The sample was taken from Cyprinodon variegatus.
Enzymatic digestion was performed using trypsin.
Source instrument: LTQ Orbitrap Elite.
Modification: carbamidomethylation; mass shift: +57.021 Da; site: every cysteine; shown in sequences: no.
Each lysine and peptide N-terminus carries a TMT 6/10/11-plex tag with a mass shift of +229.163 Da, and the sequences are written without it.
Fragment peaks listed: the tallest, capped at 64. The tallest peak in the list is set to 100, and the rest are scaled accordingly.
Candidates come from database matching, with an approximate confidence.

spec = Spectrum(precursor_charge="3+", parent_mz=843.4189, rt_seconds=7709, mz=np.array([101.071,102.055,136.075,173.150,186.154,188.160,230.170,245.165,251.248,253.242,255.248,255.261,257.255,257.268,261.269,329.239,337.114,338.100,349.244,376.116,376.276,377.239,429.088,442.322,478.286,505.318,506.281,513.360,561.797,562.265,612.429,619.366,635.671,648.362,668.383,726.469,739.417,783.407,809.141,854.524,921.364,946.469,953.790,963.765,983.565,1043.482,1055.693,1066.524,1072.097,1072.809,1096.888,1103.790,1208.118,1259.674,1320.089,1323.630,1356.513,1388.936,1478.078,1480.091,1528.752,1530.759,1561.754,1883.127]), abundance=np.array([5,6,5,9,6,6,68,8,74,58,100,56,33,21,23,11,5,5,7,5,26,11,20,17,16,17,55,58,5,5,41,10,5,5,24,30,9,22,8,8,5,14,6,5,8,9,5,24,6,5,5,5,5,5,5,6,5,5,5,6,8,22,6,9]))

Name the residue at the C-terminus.
The residue is lysine (K).

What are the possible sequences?
- VLAVNQENEQMMEDYEK - 99%

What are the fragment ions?
mz,ion
230.170,cleaved tag
513.360,b3
612.429,b4
726.469,b5
376.276,y1
668.383,y3
783.407,y4
442.322,b2
505.318,y2
329.239,b1
1043.482,y6
983.565,b7
854.524,b6
102.055,imm. E
376.116,internal MED
101.071,imm. Q
136.075,imm. Y
Probable second peptide in the scan: FELPDDAYEK (2+, m/z 842.95): b2 506.281, b3 619.366, y4 739.417, b6 946.469, y7 1066.524